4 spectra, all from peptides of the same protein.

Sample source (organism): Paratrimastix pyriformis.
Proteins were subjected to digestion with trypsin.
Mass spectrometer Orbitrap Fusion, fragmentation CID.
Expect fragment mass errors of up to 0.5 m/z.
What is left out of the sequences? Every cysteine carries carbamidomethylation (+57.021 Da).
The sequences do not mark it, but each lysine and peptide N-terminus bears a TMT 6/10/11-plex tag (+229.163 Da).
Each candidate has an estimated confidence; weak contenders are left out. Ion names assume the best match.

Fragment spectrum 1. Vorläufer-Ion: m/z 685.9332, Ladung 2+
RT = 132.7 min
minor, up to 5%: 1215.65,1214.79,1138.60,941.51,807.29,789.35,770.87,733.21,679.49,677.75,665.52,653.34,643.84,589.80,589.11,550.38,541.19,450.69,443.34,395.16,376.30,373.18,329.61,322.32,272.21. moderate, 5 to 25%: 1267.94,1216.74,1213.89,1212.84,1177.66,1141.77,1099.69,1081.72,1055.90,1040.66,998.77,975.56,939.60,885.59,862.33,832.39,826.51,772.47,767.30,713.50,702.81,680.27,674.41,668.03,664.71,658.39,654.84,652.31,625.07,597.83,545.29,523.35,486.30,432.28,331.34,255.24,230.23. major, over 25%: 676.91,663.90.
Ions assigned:
255.24,y2-NH3
272.21,y2
331.34,b1
373.18,y3
432.28,b2
486.30,y4
545.29,b3
658.39,b4
676.91,precursor-H2O^2+
713.50,y6
772.47,b5
826.51,y7
885.59,b6
939.60,y8
998.77,b7
1040.66,y9
1081.72,b8-H2O
1099.69,b8
Proposed peptide: TTLLNLLTPR
Conf.: 99%

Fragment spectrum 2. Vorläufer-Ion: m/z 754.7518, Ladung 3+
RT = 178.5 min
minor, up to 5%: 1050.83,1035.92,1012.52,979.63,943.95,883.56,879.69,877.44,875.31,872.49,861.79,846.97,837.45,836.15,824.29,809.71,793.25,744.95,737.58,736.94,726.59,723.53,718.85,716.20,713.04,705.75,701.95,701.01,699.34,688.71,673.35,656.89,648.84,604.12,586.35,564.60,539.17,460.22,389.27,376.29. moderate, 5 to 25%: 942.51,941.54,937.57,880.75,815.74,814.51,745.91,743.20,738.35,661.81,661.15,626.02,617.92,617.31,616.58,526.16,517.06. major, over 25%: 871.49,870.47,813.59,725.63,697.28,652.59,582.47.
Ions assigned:
389.27,y3
526.16,b7^2+
582.47,b8^2+
617.31,y5
626.02,b9^2+
652.59,b10-H2O^2+
661.81,b10^2+
697.28,b11^2+
725.63,b12^2+
813.59,y7
814.51,y7 isotope
870.47,y8
871.49,y8 isotope
941.54,y9
1012.52,y10
Proposed peptide: MEQFATLLSAAGPVLDTLR
Conf.: 99%

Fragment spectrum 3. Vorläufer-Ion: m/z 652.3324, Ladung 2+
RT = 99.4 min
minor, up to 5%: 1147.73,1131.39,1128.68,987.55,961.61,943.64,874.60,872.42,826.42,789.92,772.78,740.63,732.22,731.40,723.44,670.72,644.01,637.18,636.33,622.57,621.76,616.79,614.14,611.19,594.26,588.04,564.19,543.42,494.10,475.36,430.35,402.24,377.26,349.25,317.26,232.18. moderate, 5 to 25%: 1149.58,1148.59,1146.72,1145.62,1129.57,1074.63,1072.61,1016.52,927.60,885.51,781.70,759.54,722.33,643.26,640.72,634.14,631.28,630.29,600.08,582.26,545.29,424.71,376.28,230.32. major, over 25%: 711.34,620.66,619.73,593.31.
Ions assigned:
349.25,a1
377.26,b1
402.24,y3-NH3
582.26,y4
593.31,b3
594.26,b3 isotope
643.26,precursor-H2O^2+
711.34,y5
722.33,b4
723.44,b4 isotope
826.42,y6
885.51,b5
1016.52,b6
1129.57,b7
Proposed peptide: FTDEYMLR
Conf.: 99%

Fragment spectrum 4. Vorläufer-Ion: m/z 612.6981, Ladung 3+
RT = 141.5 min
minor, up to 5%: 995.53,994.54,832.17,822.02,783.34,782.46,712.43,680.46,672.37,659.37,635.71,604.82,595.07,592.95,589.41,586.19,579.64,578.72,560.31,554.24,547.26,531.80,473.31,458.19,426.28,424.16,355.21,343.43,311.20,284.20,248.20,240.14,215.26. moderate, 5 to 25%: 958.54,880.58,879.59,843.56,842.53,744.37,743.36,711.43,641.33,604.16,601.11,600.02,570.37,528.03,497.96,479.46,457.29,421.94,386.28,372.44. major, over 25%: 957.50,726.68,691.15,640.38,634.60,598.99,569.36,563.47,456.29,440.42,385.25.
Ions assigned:
385.25,y3
386.28,y3 isotope
421.94,b6^2+
440.42,y9^2+
456.29,y4 or b2
497.96,y10^2+
528.03,b8^2+
547.26,y11^2+
563.47,b9^2+
569.36,y5
570.37,y5 isotope
598.99,b10^2+
634.60,b11^2+
640.38,y6
641.33,y6 isotope
672.37,b4
691.15,y14^2+ or b12^2+
711.43,y7
712.43,y7 isotope
726.68,b13^2+
743.36,b5
744.37,b5 isotope
782.46,y8
842.53,b6
843.56,b6 isotope
879.59,y9
880.58,y9 isotope
957.50,b7
958.54,b7 isotope
994.54,y10
Proposed peptide: LLSEAVDPAAALAPIR
Conf.: 99%

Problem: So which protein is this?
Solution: DNA double-strand break repair Rad50 ATPase (PAPYR_5885, A0ABQ8UKV2).